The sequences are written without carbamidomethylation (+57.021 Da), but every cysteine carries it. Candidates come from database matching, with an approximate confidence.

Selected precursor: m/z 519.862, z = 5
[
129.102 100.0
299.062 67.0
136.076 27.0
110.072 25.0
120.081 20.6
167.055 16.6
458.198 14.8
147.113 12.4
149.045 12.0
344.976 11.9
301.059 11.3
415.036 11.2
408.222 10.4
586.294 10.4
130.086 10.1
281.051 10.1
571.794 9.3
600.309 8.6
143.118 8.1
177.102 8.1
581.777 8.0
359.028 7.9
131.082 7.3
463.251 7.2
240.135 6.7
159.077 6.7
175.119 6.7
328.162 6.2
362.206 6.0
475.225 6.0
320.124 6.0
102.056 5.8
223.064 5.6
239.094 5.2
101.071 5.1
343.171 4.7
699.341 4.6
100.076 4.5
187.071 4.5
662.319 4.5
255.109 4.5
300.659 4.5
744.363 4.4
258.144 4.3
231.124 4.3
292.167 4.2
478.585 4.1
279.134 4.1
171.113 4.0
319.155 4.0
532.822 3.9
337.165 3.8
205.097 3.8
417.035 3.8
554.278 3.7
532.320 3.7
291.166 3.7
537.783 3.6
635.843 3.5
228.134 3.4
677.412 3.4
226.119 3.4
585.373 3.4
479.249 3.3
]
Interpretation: DRADKSAVGFDYKGEVEKHTSQK
Probability correct: 99%
Other candidates: -
Formula: C111H175N33O39 | Intensity explained: 52% | Bonds covered: 12 of 22 | Taxon: Homo sapiens
Labelled peaks: 101.071 = imm. Q; 102.056 = imm. E; 110.072 = imm. H; 120.081 = imm. F; 129.102 = y1-H2O+; 130.086 = y1-NH3+; 136.076 = imm. Y; 147.113 = y1+; 228.134 = int. AVG; 255.109 = b2-NH3+; 258.144 = y2-NH3+; 300.659 = y5++; 320.124 = int. GFD; 328.162 = b6-H2O++; 337.165 = b6++; 343.171 = b3+; 362.206 = y3+; 458.198 = b4+; 463.251 = y4+; 478.585 = y12+++; 571.794 = y10++; 581.777 = b11++; 586.294 = b5+; 600.309 = y5+; 635.843 = y11++; 744.363 = b7+

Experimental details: The sample originates from Homo sapiens. The sample: material: peripheral blood mononuclear cells; treatment: inflammatory stimulation; extract: nuclear proteins; method: Q Exactive LC-MS/MS. Enzyme used for proteolysis: trypsin. The fragmentation method was HCD.